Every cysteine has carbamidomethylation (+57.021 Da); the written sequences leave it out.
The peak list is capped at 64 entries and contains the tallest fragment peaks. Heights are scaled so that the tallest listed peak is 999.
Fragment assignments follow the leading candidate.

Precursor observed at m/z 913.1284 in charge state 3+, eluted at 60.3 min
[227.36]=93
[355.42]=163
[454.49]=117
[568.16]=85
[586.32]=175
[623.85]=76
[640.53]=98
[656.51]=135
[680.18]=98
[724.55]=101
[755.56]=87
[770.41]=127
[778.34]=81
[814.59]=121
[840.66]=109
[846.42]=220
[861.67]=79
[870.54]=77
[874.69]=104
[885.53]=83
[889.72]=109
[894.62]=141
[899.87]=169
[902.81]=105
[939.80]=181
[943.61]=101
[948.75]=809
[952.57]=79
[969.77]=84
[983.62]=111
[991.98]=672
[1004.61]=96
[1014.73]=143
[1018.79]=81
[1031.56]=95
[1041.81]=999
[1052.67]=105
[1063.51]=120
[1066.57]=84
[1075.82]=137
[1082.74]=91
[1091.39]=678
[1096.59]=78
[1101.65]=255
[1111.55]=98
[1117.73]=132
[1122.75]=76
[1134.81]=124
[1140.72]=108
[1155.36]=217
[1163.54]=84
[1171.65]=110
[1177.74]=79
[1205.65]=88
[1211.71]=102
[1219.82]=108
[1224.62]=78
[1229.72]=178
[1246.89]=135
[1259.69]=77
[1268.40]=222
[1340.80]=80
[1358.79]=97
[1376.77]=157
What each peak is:
568.16,y14+++
724.55,y5
778.34,y13++
889.72,y23+++
899.87,y15++
948.75,y16++
991.98,y17++
1041.81,y18++
1091.39,y19++
1155.36,y20++
1211.71,y10
1219.82,y21++
1268.40,y22++
Possible sequences:
* AMPEKVVSPPFPFVETAADTYERR: 99%
PTMs: none
Calculated mass: 2736.3581 Da
Precursor error: +1.9 ppm
Backbone bonds with an ion: 13 of 23
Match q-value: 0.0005
Protein's organism: Pogona vitticeps
Stretches of unproven order: P12-V14, E15-D19, T20-R24

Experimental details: Organism: Pogona vitticeps. Digested with trypsin. Tandem mass spectra were obtained on Orbitrap Fusion Lumos. The fragment scans are low resolution (about ±0.5 m/z).